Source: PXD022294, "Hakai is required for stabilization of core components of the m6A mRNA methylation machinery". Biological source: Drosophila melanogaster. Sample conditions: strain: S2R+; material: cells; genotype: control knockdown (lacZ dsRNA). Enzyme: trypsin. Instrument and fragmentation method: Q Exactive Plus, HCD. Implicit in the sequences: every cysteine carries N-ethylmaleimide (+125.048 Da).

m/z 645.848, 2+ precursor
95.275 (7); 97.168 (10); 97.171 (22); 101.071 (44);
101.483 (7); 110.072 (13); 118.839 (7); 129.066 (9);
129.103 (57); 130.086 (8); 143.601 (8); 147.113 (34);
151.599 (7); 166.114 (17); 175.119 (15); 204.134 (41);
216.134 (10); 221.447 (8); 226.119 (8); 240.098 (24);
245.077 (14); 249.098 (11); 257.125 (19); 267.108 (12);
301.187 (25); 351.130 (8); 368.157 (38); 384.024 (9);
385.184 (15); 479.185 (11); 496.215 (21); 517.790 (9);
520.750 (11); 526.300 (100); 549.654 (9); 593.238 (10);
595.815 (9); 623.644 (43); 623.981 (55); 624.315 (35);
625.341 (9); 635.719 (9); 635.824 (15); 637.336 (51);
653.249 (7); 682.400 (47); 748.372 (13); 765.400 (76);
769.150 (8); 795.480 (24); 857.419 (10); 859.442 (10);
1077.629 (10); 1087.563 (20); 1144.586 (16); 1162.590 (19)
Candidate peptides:
- (-17.03)-QQQQLRPGPAGK [0.99]
Modified residues: cyclisation to pyroglutamate on the N-terminus | Chemical formula: C55H91N19O17 | Calculated mass: 1289.6840 Da | Explained intensity: 60% | Neutral mass: 1289.681 Da | Order not fixed by the main ion series: Q1-Q2, P7-A10
Peak identities:
101.071,immonium Q
129.066,int AG
129.103,y1-H2O
130.086,y1-NH3
147.113,y1
204.134,y2
226.119,int GPA
240.098,b2
257.125,int QQ
351.130,b3-NH3
368.157,b3
385.184,int QQQ
479.185,b4-NH3
496.215,b4
517.790,y10-NH3++
526.300,y6
637.336,p-NH3++
682.400,y7
748.372,b6-NH3
765.400,b6
795.480,y8
1087.563,b10
1144.586,b11